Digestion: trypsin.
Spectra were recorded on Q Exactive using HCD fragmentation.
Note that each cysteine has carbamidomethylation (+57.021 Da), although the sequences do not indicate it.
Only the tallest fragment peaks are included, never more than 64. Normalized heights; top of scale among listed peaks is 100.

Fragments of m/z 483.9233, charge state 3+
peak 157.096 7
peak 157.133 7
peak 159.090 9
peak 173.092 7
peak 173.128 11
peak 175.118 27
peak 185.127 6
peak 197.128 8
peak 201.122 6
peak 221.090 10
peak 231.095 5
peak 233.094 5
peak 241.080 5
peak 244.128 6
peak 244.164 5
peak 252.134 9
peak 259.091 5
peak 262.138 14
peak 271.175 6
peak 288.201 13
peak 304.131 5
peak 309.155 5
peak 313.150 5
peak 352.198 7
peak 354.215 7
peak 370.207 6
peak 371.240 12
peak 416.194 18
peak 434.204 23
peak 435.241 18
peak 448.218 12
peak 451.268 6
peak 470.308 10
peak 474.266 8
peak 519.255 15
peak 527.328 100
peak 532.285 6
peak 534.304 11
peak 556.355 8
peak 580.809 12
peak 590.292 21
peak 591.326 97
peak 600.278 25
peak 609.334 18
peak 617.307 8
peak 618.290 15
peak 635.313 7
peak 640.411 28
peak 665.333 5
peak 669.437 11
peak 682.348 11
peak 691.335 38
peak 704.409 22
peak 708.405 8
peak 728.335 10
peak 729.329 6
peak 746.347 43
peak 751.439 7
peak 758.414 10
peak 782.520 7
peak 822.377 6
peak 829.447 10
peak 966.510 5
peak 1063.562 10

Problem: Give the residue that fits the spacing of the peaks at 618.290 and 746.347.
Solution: Gap: 128.057 | Match: glutamine (Q) | Residue mass: 128.059

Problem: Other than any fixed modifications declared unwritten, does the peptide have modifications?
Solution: Yes, oxidation on M3 and oxidation on M11.

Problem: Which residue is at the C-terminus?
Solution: Arginine, symbol R.

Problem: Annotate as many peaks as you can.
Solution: y1 at 175.118 | y2 at 288.201 | y3 at 435.241 | y4 at 534.304 | y5 at 591.326 | y6 at 704.409 | b4 at 434.204 | b6 at 618.290 | b7 at 746.347 | y2-17 at 271.175 | y3-64 at 371.240 | y4-64 at 470.308 | y5-64 at 527.328 | y6-64 at 640.411 | b4-64 at 370.207 | b4-18 at 416.194 | b6-18 at 600.278 | b7-64 at 682.348 | b7-18 at 728.335 | a6 at 590.292 | internal GVM(+15.99) at 304.131 | internal PSQ at 313.150

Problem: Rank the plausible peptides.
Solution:
1. KGM(+15.99)TPSQIGVM(+15.99)LR: almost certain

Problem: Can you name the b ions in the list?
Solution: b4, b6 and b7.

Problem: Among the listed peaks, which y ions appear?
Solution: y1, y2, y3, y4, y5 and y6.

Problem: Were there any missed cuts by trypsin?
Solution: 1 skipped, after K1.